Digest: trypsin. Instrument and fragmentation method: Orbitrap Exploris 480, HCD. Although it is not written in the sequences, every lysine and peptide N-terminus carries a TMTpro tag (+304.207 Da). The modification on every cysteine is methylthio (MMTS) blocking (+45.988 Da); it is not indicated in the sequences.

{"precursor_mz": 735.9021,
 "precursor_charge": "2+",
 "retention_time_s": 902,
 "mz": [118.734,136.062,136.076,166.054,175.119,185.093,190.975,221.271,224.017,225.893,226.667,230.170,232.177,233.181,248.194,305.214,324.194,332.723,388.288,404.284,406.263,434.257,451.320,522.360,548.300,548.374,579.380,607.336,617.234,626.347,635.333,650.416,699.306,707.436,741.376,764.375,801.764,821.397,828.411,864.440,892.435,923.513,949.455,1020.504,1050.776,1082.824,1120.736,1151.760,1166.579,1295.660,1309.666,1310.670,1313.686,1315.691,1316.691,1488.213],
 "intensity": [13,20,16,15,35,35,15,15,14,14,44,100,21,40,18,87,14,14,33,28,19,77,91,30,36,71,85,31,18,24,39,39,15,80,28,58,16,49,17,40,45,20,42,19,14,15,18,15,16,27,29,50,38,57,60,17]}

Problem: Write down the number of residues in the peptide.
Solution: 9 residues.

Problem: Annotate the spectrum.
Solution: cleaved tag (305.214) | a1 (406.263) | b1 (434.257) | y1 (451.320) | y2 (522.360) | b2 (548.300) | y3 (579.380) | a3 (607.336) | b3 (635.333) | y4 (650.416) | y5 (707.436) | b4 (764.375) | b5 (821.397) | a6 (864.440) | b6 (892.435) | y7 (923.513) | b7 (949.455)

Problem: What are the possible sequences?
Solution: {"ENSEGAGAK": "99%"}

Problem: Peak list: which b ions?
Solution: b1, b2, b3, b4, b5, b6 and b7.

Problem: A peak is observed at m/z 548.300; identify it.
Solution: The ion observed at m/z 548.300 is b2. It represents the first 2 residues (EN), charge 1+.